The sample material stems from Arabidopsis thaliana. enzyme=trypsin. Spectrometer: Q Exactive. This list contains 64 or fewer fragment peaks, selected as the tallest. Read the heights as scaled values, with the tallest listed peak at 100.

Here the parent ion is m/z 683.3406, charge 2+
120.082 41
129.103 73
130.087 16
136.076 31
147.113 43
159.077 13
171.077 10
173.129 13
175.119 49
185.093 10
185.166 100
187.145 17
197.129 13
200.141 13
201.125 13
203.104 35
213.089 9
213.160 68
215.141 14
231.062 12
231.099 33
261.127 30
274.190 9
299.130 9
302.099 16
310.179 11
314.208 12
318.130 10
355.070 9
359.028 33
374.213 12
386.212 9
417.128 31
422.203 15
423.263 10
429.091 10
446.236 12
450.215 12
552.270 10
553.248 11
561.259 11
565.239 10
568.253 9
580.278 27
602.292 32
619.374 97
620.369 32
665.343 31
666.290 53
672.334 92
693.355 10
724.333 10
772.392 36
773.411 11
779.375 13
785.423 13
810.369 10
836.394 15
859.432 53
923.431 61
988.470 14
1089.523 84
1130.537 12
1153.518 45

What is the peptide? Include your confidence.
IVTESGITDQM(ox)R
Estimated confidence: 99%

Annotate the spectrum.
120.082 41 unassigned
129.103 73 unassigned
130.087 16 unassigned
136.076 31 unassigned
147.113 43 unassigned
159.077 13 unassigned
171.077 10 unassigned
173.129 13 unassigned
175.119 49 y1
185.093 10 unassigned
185.166 100 a2
187.145 17 unassigned
197.129 13 unassigned
200.141 13 unassigned
201.125 13 unassigned
203.104 35 unassigned
213.089 9 unassigned
213.160 68 b2
215.141 14 unassigned
231.062 12 unassigned
231.099 33 unassigned
261.127 30 unassigned
274.190 9 unassigned
299.130 9 unassigned
302.099 16 unassigned
310.179 11 unassigned
314.208 12 b3
318.130 10 internal-TES
355.070 9 unassigned
359.028 33 unassigned
374.213 12 unassigned
386.212 9 unassigned
417.128 31 unassigned
422.203 15 unassigned
423.263 10 unassigned
429.091 10 unassigned
446.236 12 unassigned
450.215 12 y3
552.270 10 unassigned
553.248 11 unassigned
561.259 11 unassigned
565.239 10 y4
568.253 9 y10-H2O^2
580.278 27 unassigned
602.292 32 y5-CH4SO
619.374 97 unassigned
620.369 32 unassigned
665.343 31 unassigned
666.290 53 y5
672.334 92 unassigned
693.355 10 unassigned
724.333 10 unassigned
772.392 36 y7-CH4SO
773.411 11 unassigned
779.375 13 y6
785.423 13 unassigned
810.369 10 unassigned
836.394 15 y7
859.432 53 y8-CH4SO
923.431 61 y8
988.470 14 y9-CH4SO
1089.523 84 y10-CH4SO
1130.537 12 unassigned
1153.518 45 y10

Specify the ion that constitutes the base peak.
It is a2 at m/z 185.166: the first 2 residues (IV), charge 1+, minus CO.